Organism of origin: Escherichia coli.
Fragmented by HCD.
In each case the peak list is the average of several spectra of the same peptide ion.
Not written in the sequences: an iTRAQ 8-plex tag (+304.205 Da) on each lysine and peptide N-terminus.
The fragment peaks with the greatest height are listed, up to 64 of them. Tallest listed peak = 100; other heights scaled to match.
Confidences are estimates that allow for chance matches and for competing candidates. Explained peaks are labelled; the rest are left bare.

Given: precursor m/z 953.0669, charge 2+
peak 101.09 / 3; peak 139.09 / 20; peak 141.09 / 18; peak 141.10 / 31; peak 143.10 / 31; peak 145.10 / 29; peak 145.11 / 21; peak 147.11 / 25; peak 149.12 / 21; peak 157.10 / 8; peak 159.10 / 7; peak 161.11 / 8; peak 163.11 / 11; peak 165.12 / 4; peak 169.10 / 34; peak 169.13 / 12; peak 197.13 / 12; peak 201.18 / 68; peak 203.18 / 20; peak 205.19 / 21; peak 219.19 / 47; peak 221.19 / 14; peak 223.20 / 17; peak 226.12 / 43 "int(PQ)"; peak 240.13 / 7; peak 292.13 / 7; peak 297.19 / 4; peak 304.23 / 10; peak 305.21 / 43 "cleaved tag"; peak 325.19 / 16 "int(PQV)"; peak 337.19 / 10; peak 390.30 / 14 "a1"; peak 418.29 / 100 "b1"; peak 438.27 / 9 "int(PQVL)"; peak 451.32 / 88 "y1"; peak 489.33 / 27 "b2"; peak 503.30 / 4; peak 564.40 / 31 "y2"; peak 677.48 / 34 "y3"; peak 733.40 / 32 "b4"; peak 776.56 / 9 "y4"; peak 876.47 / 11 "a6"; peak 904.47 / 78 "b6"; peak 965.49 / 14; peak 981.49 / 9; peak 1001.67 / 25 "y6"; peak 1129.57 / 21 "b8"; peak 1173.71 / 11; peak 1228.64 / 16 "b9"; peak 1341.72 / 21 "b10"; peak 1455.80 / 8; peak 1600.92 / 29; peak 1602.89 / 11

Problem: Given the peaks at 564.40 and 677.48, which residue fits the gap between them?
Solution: A residue mass of 113.08, that of leucine or isoleucine (L/I), matches the observed gap of 113.08.

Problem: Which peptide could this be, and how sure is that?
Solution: IAEDGNPQVLIK
Reliability: almost certain
Could also be: -

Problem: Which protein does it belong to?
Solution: Glutamine transport ATP-binding protein GlnQ (glnQ, P10346), residues 214 to 225.

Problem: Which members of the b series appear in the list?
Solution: b1, b2, b4, b6, b8, b9 and b10.

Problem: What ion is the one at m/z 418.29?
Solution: At m/z 418.29: b1, corresponding to the first residue (I), charge 1+.

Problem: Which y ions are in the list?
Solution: y1, y2, y3, y4 and y6.